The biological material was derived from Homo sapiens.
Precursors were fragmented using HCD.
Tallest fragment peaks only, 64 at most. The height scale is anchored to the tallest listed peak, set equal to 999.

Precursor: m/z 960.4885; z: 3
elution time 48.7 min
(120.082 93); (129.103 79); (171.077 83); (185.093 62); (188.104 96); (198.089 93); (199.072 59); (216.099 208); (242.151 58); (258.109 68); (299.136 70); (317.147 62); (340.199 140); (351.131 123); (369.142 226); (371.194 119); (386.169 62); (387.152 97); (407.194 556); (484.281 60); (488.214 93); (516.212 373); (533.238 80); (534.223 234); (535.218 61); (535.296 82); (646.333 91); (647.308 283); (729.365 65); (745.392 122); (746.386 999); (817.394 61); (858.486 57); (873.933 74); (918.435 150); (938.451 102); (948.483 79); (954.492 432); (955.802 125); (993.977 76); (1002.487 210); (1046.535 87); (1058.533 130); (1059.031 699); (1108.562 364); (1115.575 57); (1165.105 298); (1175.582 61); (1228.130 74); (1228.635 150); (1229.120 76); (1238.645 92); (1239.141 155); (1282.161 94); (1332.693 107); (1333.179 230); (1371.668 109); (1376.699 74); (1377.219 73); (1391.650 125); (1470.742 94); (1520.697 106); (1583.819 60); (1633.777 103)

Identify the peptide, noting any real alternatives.
QSTSFLVLQEILESEEKGDPNKPSGF
Conf.: 0.99

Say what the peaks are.
120.082 [immonium F]; 185.093 [PS internal]; 188.104 [a2]; 198.089 [b2-H2O]; 199.072 [b2-NH3]; 216.099 [b2]; 242.151 [LQ internal]; 258.109 [QE internal]; 299.136 [b3-H2O]; 317.147 [b3]; 340.199 [PNK internal]; 371.194 [LQE internal]; 386.169 [b4-H2O]; 387.152 [b4-NH3]; 407.194 [y4]; 484.281 [LQEI internal]; 533.238 [b5-H2O]; 534.223 [b5-NH3]; 535.296 [y5]; 647.308 [b6-NH3]; 729.365 [y7-NH3]; 745.392 [b7-H2O]; 746.386 [y7]; 817.394 [y15^2]; 873.933 [y16^2]; 918.435 [y9]; 938.451 [y17^2]; 954.492 [precursor-H2O^3]; 993.977 [y18-NH3^2]; 1002.487 [y18^2]; 1046.535 [y10]; 1058.533 [b19-H2O^2]; 1059.031 [y19^2]; 1108.562 [y20^2]; 1115.575 [b10-H2O]; 1165.105 [y21^2]; 1175.582 [y11]; 1228.130 [b22-H2O^2]; 1228.635 [b22-H2O^2+i]; 1238.645 [y22^2]; 1239.141 [y22^2+i]; 1282.161 [y23^2]; 1332.693 [y24^2]; 1391.650 [y13]; 1520.697 [y14]; 1633.777 [y15]

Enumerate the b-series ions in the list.
b2 and b3.

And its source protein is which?
PDZ and LIM domain protein 1 (PDLIM1, O00151), residues 212 to 237.

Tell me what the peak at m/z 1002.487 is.
Ion: y18^2. m/z: 1002.487. Corresponds to the last 18 residues (QEILESEEKGDPNKPSGF), charge 2+.

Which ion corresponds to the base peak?
m/z 746.386 is y7: the last 7 residues (PNKPSGF), charge 1+.